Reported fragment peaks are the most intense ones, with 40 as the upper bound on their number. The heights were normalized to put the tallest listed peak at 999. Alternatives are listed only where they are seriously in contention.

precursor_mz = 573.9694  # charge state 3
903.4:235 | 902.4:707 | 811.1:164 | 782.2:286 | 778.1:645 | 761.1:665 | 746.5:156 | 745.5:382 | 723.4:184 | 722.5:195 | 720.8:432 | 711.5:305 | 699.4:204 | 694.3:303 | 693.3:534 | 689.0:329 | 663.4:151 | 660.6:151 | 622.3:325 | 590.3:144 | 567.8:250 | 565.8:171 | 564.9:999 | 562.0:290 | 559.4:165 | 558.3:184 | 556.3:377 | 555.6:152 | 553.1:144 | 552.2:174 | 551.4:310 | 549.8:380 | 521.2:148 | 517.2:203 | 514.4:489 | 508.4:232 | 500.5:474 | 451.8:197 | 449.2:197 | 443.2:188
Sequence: AQVTDVDKAVAAAKDAF
Chance of being right: 90%
Other contenders: none in contention
Mods: none; Theoretical neutral mass: 1718.8839 Da; Cleavages seen: 6 of 16; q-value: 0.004; Protein: Cytosolic 10-formyltetrahydrofolate dehydrogenase (ALDH1L1, O75891); Precursor neutral mass: 1718.886 Da
Fragment ions:
761.1 y15(2+)
778.1 b16(2+)
693.3 y7
514.4 b10(2+)
549.8 b11(2+)
622.3 y6
551.4 y5
711.5 y14(2+)
694.3 y7 isotope

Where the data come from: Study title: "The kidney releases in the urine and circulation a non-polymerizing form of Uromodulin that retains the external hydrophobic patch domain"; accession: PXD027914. Sample species: Homo sapiens. Recorded for this sample: method: Orbitrap Fusion Lumos, chymotrypsin digest, CID. The proteins were cleaved with chymotrypsin. The spectra were recorded with CID fragmentation. Low-resolution MS/MS; allow 0.5 m/z on fragment masses.